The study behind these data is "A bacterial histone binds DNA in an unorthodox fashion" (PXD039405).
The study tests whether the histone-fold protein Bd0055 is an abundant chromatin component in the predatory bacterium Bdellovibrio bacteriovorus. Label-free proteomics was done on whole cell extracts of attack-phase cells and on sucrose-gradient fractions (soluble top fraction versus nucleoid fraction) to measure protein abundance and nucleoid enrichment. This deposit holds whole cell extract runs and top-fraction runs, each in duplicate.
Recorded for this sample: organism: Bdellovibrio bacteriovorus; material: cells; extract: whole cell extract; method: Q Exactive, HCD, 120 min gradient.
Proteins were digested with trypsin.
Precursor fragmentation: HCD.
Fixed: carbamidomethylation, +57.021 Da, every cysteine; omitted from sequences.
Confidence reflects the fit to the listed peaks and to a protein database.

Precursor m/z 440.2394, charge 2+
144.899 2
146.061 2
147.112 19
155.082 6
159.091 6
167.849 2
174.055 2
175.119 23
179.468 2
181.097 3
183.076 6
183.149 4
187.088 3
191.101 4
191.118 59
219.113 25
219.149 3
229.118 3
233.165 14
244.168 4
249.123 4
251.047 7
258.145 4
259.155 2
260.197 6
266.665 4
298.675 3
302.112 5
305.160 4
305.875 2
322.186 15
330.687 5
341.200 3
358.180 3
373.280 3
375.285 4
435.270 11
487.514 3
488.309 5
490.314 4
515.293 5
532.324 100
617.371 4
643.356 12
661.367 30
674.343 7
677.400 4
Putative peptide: AFEPLFR, 0.99
Molecular formula: C43H62N10O10
Share of listed intensity explained: 64%
Protein: Hemolysin (B9G79_08285, A0A1Z3N827)
Protein positions: 277-283
Protein's organism: Bdellovibrio bacteriovorus
Observed mass: 878.464 Da
Fragment assignments:
144.899 2 n/a
146.061 2 n/a
147.112 19 n/a
155.082 6 n/a
159.091 6 n/a
167.849 2 n/a
174.055 2 n/a
175.119 23 y1
179.468 2 n/a
181.097 3 n/a
183.076 6 n/a
183.149 4 n/a
187.088 3 n/a
191.101 4 n/a
191.118 59 a2
219.113 25 b2
219.149 3 n/a
229.118 3 n/a
233.165 14 n/a
244.168 4 n/a
249.123 4 n/a
251.047 7 n/a
258.145 4 n/a
259.155 2 n/a
260.197 6 n/a
266.665 4 y4++
298.675 3 n/a
302.112 5 n/a
305.160 4 y2-NH3
305.875 2 n/a
322.186 15 y2
330.687 5 n/a
341.200 3 n/a
358.180 3 n/a
373.280 3 n/a
375.285 4 n/a
435.270 11 y3
487.514 3 n/a
488.309 5 n/a
490.314 4 n/a
515.293 5 y4-NH3
532.324 100 y4
617.371 4 n/a
643.356 12 y5-H2O
661.367 30 y5
674.343 7 n/a
677.400 4 n/a